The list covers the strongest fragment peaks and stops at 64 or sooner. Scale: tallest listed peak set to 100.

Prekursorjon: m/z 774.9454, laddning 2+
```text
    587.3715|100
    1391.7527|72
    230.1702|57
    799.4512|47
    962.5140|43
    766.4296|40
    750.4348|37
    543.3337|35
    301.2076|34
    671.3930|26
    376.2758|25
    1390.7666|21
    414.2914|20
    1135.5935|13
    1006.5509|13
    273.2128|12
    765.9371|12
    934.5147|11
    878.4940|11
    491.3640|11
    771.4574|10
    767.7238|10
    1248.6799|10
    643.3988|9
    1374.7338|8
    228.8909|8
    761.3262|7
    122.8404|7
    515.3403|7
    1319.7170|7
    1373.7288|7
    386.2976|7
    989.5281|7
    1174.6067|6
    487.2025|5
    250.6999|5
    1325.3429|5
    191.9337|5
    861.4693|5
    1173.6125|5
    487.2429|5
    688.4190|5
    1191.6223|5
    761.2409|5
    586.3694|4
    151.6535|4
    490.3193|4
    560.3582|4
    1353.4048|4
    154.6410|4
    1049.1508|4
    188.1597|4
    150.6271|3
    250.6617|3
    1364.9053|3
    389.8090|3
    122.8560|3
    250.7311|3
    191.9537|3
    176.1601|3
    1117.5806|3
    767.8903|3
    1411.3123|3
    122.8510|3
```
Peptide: [+229.1629]-ALEQQYPNK[+229.1629]
Match confidence: firm, 99%
Mods: a TMT 6/10/11-plex tag on the N-terminus and a TMT 6/10/11-plex tag on K9 | Molecular formula: C64[13C]8H115N15[15N]2O20 | Precursor error: +3.2 ppm | Explained intensity: 70% | Bonds covered: 8 of 8 | Protein match: Foldase protein PrsA (prsA, A0AAX0K1Y8) | Location: 60-68 | Measured neutral mass: 1547.876 Da
Fragment ions:
- whole tag, 230.1702
- a1, 273.2128
- b1, 301.2076
- y1, 376.2758
- a2, 386.2976
- b2, 414.2914
- y2, 490.3193
- a3, 515.3403
- b3, 543.3337
- y3, 587.3715
- a4, 643.3988
- b4, 671.3930
- y4, 750.4348
- parent-H2O^2, 765.9371
- parent-NH3^2, 766.4296
- a5, 771.4574
- b5, 799.4512
- y5-NH3, 861.4693
- y5, 878.4940
- a6, 934.5147
- b6, 962.5140
- y6-NH3, 989.5281
- y6, 1006.5509
- y7-H2O, 1117.5806
- y7, 1135.5935
- b8, 1173.6125
- b8 M+1, 1174.6067
- y8, 1248.6799

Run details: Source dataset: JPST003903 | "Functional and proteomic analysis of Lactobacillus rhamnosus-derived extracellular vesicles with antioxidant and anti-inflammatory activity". The sample derives from Lacticaseibacillus rhamnosus. The sample: strain: BS-Pro-8 (KCTC 15876BP); material: bacterial vesicles (extracellular vesicles and cell-derived vesicles, pooled); method: TMT 6-plex, nano-LC C18, Orbitrap Exploris 480; tmt channels: extracellular vesicles and cell-derived vesicles. Protease for the digest: trypsin. Dissociation method: HCD.